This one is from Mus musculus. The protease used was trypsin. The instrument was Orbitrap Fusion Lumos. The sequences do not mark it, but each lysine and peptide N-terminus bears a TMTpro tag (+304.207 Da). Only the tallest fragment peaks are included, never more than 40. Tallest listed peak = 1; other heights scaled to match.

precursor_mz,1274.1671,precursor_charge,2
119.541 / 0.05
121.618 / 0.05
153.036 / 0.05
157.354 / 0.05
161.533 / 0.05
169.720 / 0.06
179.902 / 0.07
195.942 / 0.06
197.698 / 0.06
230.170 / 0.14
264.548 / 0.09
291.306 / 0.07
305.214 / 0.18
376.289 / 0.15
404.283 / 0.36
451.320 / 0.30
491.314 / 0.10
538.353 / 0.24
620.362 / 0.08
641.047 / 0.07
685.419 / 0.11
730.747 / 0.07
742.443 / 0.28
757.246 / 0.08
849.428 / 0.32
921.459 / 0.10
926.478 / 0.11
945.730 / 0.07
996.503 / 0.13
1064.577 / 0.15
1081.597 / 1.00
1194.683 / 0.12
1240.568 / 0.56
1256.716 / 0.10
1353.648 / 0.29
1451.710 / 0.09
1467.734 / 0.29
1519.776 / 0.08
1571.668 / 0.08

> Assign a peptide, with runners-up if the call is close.
VSENDFEDLLPNQGFSK - 99%

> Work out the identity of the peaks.
y7 = 1081.597; b8 = 1240.568; b1 = 404.283; b5 = 849.428; y1 = 451.320; b9 = 1353.648; y4 = 742.443; y2 = 538.353; whole tag = 305.214; y7-NH3 = 1064.577; a1 = 376.289; b6 = 996.503; y8 = 1194.683; y3 = 685.419; b2 = 491.314; b3 = 620.362